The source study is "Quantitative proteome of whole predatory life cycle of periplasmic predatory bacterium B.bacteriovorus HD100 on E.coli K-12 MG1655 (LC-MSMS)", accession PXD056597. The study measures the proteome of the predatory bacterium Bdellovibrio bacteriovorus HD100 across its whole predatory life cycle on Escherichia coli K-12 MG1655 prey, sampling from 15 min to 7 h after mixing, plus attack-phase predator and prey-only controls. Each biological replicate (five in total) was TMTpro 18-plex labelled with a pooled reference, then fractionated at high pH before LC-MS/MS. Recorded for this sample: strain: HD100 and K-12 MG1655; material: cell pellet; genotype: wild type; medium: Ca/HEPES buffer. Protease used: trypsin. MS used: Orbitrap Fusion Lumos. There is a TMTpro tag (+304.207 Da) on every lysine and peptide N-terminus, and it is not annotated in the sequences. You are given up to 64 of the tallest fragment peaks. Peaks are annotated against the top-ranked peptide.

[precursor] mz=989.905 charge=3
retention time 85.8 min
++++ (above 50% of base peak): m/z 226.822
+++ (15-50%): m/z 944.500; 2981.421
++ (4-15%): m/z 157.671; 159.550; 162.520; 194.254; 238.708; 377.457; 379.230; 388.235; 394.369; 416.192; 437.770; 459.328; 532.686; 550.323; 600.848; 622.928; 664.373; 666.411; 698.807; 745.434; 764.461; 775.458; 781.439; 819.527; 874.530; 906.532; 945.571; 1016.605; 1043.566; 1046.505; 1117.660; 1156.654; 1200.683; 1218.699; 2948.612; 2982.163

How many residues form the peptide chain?
Its length is 23 residues.

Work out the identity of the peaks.
666.411: y3 | 775.458: b5 | 781.439: y4 | 874.530: b6 | 944.500: y5 | 945.571: b7 | 1016.605: b8 | 1043.566: y6 | 1117.660: b9 | 1156.654: y7 | 1200.683: b10-H2O | 1218.699: b10

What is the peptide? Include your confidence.
  IQGTAVAATTPLVGQVLVYDNTK - 99%

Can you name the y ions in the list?
y3, y4, y5, y6 and y7.

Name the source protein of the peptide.
Cell wall surface anchor family protein (Bd1334, Q6MNC5), residues 497 to 519.